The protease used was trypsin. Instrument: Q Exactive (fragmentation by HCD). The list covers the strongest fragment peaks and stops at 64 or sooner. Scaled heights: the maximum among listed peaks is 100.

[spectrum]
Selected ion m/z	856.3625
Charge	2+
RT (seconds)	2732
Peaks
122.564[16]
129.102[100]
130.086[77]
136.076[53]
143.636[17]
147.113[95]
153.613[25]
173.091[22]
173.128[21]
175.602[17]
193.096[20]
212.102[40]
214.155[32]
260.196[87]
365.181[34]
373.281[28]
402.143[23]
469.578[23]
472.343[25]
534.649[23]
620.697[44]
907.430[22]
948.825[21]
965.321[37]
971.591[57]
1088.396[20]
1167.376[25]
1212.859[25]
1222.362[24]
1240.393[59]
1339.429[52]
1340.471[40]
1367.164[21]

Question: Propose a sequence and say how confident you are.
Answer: {"ATGYC[Carbamidomethyl]DHC[Carbamidomethyl]C[Carbamidomethyl]DVILK": "99%"}

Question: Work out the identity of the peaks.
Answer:
129.102: y1-H2O
130.086: y1-NH3
136.076: immonium Y
147.113: y1
173.091: b2
212.102: b3-H2O
260.196: y2
373.281: y3
472.343: y4
620.697: b10 2+
907.430: y7
965.321: b8
1222.362: b10-H2O
1240.393: b10
1339.429: b11

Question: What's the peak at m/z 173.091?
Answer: m/z 173.091: b2, the first 2 residues (AT), charge 1+.

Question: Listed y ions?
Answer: y1, y2, y3, y4 and y7.

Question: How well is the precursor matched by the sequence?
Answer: A theoretical m/z of 856.3655 puts the error at -3.5 ppm.

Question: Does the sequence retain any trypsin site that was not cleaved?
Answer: Count: 0.